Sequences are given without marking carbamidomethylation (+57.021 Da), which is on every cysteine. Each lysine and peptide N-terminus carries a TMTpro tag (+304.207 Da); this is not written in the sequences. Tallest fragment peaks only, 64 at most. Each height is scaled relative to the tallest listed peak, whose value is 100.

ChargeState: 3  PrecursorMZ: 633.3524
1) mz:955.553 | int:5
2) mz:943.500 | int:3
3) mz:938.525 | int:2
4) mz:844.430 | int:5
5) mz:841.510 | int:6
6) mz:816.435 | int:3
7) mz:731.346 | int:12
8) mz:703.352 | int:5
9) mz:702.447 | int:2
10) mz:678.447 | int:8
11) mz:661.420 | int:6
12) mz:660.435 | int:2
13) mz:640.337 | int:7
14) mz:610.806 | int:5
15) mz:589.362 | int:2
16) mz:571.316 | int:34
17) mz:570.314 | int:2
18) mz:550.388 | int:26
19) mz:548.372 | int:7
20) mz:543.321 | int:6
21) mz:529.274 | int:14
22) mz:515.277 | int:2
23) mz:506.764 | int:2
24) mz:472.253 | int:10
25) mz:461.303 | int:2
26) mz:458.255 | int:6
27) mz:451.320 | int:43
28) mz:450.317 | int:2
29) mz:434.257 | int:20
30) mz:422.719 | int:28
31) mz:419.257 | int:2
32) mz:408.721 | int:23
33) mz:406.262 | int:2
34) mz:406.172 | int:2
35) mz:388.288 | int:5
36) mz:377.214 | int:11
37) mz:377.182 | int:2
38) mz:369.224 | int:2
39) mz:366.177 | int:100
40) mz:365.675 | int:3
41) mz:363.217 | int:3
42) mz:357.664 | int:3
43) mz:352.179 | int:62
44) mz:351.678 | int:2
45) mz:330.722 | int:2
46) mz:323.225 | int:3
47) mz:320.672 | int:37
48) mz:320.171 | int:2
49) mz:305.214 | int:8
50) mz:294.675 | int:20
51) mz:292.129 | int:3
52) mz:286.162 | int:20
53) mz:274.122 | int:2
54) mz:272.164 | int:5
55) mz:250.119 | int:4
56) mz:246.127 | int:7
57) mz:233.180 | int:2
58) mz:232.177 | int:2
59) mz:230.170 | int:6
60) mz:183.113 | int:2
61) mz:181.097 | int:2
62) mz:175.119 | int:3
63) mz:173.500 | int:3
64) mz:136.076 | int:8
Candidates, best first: {"EHCIVNYQVK": "99%"}
Calculated mass: 1897.0377 Da | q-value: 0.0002 | Protein's organism: Rattus norvegicus | Neutral mass: 1897.035 Da | Residues the ladder does not order: none
Peak labels: imm(Y) = 136.076, internal-CI-CO = 246.127, internal-CI = 274.122, b2^2 = 286.162, internal-YQ = 292.129, intact tag = 305.214, b3^2 = 366.177, internal-VNY = 377.182, internal-NYQ = 406.172, a1 = 406.262, b4^2 = 422.719, b1 = 434.257, y1 = 451.320, b5^2 = 472.253, b6^2 = 529.274, a2 = 543.321, y2 = 550.388, b2 = 571.316, b7^2 = 610.806, y3-H2O = 660.435, y3-NH3 = 661.420, y3 = 678.447, a3 = 703.352, b3 = 731.346, a4 = 816.435, y4 = 841.510, b4 = 844.430, y5-NH3 = 938.525, b5 = 943.500, y5 = 955.553

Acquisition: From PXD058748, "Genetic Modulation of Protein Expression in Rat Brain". Species sampled: Rattus norvegicus. Proteins were proteolysed with trypsin. The mass spectrometer used was Orbitrap Fusion, with HCD as the fragmentation method.